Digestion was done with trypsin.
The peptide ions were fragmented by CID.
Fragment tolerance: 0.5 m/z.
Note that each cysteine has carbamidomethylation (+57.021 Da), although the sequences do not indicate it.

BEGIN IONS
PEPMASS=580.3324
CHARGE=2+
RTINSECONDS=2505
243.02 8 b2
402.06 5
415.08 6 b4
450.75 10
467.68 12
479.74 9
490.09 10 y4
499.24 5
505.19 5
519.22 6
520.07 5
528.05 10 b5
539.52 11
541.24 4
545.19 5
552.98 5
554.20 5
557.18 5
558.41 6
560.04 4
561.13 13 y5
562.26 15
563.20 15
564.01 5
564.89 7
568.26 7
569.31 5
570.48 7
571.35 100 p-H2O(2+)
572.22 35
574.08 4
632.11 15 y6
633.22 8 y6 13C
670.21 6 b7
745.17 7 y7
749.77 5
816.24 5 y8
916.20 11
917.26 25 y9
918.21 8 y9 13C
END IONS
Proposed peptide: LETALAATEIK, very high, 99%
Modified residues: none; Elemental formula: C51H90N12O18; Precursor mass error: +0.6 ppm; Explained intensity: 50%; Backbone bonds with an ion: 6 of 10